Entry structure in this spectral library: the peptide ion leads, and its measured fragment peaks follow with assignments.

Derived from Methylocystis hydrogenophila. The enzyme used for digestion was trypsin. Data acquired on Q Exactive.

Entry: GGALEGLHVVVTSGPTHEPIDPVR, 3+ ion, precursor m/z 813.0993
175.119   157 "y1"
186.087   114 "b3"
237.135   44 "int. HV"
271.177   66 "a4"
299.172   57 "b4"
308.170   40 "int. GLH"
371.240   999 "y3"
428.214   44 "b5"
481.757   70 "y8++"
485.235   58 "b6"
570.325   42 "a7"
580.810   65 "y10++"
598.320   47 "b7"
609.326   67
613.997   57
639.332   44
652.834   58 "y12++"
670.696   50
671.029   69
696.404   587 "y6"
703.356   64 "y13++"
707.378   52
714.048   53
735.377   153 "b8"
751.408   54 "y21+++"
752.887   59 "y14++"
792.928   39
793.434   72
793.926   43
798.418   61
802.427   148 "y15++"
806.925   77 "b17++"
807.096   96 "precursor-H2O+++"
807.431   292 "precursor-NH3+++"
808.089   56
825.449   215 "y7"
834.445   157 "b9"
851.960   146 "y16++"
857.448   55
857.961   49
871.448   254 "b18++"
874.450   70
920.490   248 "y17++"
933.516   90 "b10"
962.505   97 "y8"
977.028   52 "y18++"
987.539   78
1005.545   178 "y19++"
1032.579   86 "b11"
1033.607   49
1034.031   387 "b21++"
1070.066   98 "y20++"
1086.611   67
1157.627   61
1160.609   51 "y10"
1218.631   49
1233.607   45
1277.689   53 "b14"
1304.677   48
1405.709   83 "y13"
1469.744   39
1475.783   66 "b16"
1504.764   49 "y14"
1603.844   43 "y15"
Posterior probability: 0.99